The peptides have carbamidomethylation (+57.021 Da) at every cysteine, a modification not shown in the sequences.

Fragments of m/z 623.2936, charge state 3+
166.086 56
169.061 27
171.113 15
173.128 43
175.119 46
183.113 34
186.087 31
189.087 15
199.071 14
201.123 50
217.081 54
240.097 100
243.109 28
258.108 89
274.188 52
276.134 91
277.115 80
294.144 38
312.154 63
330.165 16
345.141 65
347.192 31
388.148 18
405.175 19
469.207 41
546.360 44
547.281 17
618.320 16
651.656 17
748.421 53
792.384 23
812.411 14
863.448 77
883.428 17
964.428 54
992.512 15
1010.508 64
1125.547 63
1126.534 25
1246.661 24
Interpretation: ANNQDSIDFDSDSALKK
Conf.: fairly high
Close rivals: none found
Elemental formula: C77H122N22O32 | Monoisotopic mass: 1866.8595 Da | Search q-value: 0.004 | Observed mass: 1866.859 Da | Peptide ends: one end was not made by the enzyme | Residues whose order the peaks leave open: A1-N2, N3-I7, S11-D12, S13-K17
Fragment ions: {"169.061": "b(2)-NH3", "186.087": "b(2)", "546.360": "y(5)", "748.421": "y(7)", "863.448": "y(8)", "992.512": "y(9)-H2O", "1010.508": "y(9)", "1125.547": "y(10)"}

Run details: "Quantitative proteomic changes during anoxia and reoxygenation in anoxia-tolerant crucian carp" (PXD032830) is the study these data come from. Sample details: organism: Carassius carassius. Proteins were subjected to digestion with trypsin. Tandem mass spectra were obtained on Q Exactive.